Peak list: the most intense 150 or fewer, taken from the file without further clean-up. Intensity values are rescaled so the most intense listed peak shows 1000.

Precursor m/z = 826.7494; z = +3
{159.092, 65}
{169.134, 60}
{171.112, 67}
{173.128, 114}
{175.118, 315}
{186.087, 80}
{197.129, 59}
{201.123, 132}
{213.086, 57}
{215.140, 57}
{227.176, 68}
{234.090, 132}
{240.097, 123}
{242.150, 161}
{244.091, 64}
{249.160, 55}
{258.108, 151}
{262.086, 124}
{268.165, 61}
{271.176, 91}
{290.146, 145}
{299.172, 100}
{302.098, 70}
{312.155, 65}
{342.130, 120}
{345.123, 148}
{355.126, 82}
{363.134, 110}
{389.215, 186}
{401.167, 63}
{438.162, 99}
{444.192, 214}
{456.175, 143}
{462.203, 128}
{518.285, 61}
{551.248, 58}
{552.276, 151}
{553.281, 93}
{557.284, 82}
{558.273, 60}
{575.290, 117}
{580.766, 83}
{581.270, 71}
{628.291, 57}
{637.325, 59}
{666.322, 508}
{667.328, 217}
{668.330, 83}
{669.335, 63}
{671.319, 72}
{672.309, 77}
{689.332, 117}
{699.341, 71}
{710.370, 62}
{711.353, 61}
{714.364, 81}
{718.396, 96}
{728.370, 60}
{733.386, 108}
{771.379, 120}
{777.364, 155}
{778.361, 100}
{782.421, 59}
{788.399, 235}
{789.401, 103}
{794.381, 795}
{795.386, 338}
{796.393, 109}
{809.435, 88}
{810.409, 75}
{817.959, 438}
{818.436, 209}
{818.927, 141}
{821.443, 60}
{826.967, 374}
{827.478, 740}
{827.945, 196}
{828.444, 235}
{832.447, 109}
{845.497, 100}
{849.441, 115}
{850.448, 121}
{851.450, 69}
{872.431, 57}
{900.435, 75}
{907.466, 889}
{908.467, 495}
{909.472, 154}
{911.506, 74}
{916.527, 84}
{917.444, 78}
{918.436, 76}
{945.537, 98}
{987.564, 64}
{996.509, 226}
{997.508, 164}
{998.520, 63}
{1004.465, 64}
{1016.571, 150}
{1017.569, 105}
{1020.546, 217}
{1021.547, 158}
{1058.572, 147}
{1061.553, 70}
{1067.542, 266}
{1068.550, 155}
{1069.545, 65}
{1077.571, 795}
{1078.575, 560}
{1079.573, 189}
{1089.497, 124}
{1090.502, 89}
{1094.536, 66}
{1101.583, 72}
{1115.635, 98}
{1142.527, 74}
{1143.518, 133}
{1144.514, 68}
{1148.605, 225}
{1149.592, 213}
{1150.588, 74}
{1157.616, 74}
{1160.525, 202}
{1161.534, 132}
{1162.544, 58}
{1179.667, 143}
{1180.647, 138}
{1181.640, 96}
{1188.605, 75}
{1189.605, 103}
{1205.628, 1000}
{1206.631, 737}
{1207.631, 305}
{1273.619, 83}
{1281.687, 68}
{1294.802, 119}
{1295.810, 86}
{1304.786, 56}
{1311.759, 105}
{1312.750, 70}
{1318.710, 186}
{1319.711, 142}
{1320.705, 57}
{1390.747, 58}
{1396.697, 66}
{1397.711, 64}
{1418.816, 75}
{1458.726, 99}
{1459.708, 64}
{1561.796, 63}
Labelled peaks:
internal LG	171.11
internal TV-28	173.13
y1	175.12
internal GAG	186.09
internal TV	201.12
internal LL	227.18
a2	234.09
internal LQ	242.15
internal GDA	244.09
b2	262.09
y2	290.15
internal LGAG	299.17
internal EGD	302.10
b3-18	345.12
b3	363.13
y3	389.22
internal VEGD	401.17
b4-18	444.19
b4	462.20
y4	552.28
y4+i	553.28
b5-18	557.28
b5	575.29
y5	666.32
y5+i	667.33
y5+2i	668.33
y5+3i	669.34
b6-18	671.32
b6-17	672.31
b6	689.33
b7-17	771.38
y6-17	777.36
y6-17+i	778.36
b7	788.40
b7+i	789.40
y6	794.38
y6+i	795.39
y6+2i	796.39
y7	907.47
y7+i	908.47
y7+2i	909.47
b8	917.44
y8	1020.55
y8+i	1021.55
y20(2+)	1058.57
y9	1077.57
y9+i	1078.58
y9+2i	1079.57
b10	1089.50
b10+i	1090.50
b11-18	1142.53
y10	1148.61
b11	1160.53
b11+i	1161.53
b11+2i	1162.54
y11-17	1188.61
y11-17+i	1189.61
y11	1205.63
y11+i	1206.63
y11+2i	1207.63
b12	1273.62
y12	1318.71
y12+i	1319.71
y12+2i	1320.71
y15	1561.80
Best hit: SC(+71.04)TVLNVEGDALGAGLLQNYVDR
How sure: moderate

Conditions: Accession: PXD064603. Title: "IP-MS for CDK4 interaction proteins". The sample is from Homo sapiens. HEK-293T cells transfected with Flag-CDK4 or Flag empty vector for 48 h, NP-40 lysis, Flag M2-agarose immunoprecipitation, SDS-PAGE, in-gel digestion; Orbitrap Fusion Lumos LC-MS/MS. Recorded for this sample: strain: HEK-293T; material: cells; genotype: Flag-CDK4 overexpression; treatment: anti-Flag immunoprecipitation; time: 48 h after transfection; extract: Flag M2-agarose pull-down, SDS-PAGE. Proteins were cut into peptides with trypsin. Spectra were recorded on Orbitrap Fusion Lumos using HCD fragmentation.